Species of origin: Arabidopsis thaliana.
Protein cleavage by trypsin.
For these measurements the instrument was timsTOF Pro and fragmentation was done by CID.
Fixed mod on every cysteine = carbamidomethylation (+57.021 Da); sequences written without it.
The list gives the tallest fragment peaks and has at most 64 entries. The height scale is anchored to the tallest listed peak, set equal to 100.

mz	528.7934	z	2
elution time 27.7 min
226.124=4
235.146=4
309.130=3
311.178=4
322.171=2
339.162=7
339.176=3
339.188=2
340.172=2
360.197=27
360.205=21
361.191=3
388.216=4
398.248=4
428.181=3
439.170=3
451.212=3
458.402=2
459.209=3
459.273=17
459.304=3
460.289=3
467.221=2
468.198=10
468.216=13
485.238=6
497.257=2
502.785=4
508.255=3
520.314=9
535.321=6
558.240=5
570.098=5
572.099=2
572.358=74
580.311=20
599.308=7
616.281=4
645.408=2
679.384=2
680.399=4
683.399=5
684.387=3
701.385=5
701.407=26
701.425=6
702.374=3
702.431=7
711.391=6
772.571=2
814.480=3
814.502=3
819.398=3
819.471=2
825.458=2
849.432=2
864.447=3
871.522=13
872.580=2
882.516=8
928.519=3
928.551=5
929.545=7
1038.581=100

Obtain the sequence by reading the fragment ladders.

At charge 2+, a precursor m/z of 528.7934 gives a neutral mass of 1055.572 Da.

Reading the y ions from the C-terminus, with water plus a proton (19.018) as the start:
y ion 360.197: +341.179 = a gap that this step does not resolve
y ion 459.273: +99.076 = V
y ion 572.358: +113.085 = L/I
y ion 701.385: +129.027 = E
y ion 814.480: +113.095 = L/I
y ion 928.519: +114.039 = possibly N, or G + G
Last y ion to whole peptide (MH+): 128.06 = Q

So far the sequence reads Q[gap 114.039]LELV[gap 341.179], with masses in place of the unread parts. L stands for leucine or isoleucine, which have the same mass.

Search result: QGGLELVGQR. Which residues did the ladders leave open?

- GG: calculated 114.043, observed 114.039
- GQR: calculated 341.181, observed 341.179
Calculated mass 1055.572 Da; observed 1055.572 Da.

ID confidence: 0.99
Labelled peaks:
  572.358 y5
  360.197 y3
  580.311 b6-H2O
  459.273 y4
  468.216 b5-NH3
  339.162 b4-NH3
  485.238 b5
  701.385 y6
  864.447 b9-H2O
  814.480 y7
  928.519 y9
  467.221 b5-H2O
  679.384 b7-H2O